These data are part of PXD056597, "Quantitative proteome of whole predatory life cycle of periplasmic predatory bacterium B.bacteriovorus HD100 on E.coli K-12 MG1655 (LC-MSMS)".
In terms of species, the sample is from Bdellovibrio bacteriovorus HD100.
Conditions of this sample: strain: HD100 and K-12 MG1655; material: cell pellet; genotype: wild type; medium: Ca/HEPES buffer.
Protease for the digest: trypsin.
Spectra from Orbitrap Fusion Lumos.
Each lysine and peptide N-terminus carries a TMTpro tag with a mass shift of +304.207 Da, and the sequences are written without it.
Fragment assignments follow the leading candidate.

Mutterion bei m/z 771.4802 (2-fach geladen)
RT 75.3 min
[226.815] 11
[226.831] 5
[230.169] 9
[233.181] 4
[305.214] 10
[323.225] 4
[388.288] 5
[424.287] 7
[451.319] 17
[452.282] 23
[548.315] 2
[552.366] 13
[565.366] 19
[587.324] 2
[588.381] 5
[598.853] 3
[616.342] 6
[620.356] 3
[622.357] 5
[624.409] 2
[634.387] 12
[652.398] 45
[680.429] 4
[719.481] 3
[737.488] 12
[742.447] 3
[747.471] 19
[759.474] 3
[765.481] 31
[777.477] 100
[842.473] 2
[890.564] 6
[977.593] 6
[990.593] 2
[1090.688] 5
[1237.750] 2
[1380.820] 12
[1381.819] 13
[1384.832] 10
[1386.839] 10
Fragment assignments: y1 +K (451.319), y2 +T (552.366), y3 +Q (680.429), y4 +P (777.477), y5 +I (890.564), y6 +S (977.593), b1 +F (452.282), b2 +L (565.366), b3 +S (652.398), b4 +I (765.481), b6 +PQ (990.593), y4-18 (759.474), b3-18 (634.387), b4-18 (747.471), a1 (424.287), a3 (624.409), a4 (737.488), intact tag (305.214)
Peptide matches:
* FLSIPQTK	99%
Mods: only the fixed ones | Error: -1.0 ppm | Explained intensity: 73% | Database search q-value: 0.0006 | Organism: Bdellovibrio bacteriovorus | Order taken from the database: none